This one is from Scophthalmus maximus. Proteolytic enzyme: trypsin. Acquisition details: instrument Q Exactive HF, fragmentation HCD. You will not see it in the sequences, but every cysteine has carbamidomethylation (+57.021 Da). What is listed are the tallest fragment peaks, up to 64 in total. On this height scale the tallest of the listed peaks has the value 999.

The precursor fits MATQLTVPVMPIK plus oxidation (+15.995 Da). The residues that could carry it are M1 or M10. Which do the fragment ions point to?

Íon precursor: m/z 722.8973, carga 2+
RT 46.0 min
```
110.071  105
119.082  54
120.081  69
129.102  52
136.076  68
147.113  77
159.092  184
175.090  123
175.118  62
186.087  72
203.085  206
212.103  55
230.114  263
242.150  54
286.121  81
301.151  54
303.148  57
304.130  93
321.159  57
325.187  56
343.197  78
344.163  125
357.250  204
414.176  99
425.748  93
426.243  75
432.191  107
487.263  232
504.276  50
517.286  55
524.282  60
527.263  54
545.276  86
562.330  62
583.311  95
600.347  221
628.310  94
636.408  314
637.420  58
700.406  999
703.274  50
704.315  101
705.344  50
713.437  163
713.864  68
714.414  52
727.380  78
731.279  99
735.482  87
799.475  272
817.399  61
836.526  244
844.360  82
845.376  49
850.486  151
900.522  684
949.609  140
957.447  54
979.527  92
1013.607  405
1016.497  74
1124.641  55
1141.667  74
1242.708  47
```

Site: M10. Peptide: MATQLTVPVM(ox)PIK. Fits M10, not M1: y6 at 700.406, y8 at 900.522 and y9 at 1013.607.

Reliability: 99%
Peaks accounted for:
| m/z | ion |
|---|---|
| 147.113 | y1 |
| 357.250 | y3 |
| 700.406 | y6 |
| 799.475 | y7 |
| 900.522 | y8 |
| 1013.607 | y9 |
| 1141.667 | y10 |
| 1242.708 | y11 |
| 203.085 | b2 |
| 304.130 | b3 |
| 432.191 | b4 |
| 545.276 | b5 |
| 129.102 | y1-H2O |
| 487.263 | y4-NH3 |
| 636.408 | y6-CH4SO |
| 836.526 | y8-CH4SO |
| 949.609 | y9-CH4SO |
| 1124.641 | y10-NH3 |
| 562.330 | y10-H2O(2+) |
| 286.121 | b3-H2O |
| 527.263 | b5-H2O |
| 628.310 | b6-H2O |
| 727.380 | b7-H2O |
| 175.090 | a2 |
| 212.103 | int(TQ-H2O) |
| 230.114 | int(TQ) |
| 242.150 | int(QL) |
| 301.151 | int(ATQ) |
| 325.187 | int(TQL-H2O) |
| 343.197 | int(TQL) |
| 344.163 | int(PVM(ox)) |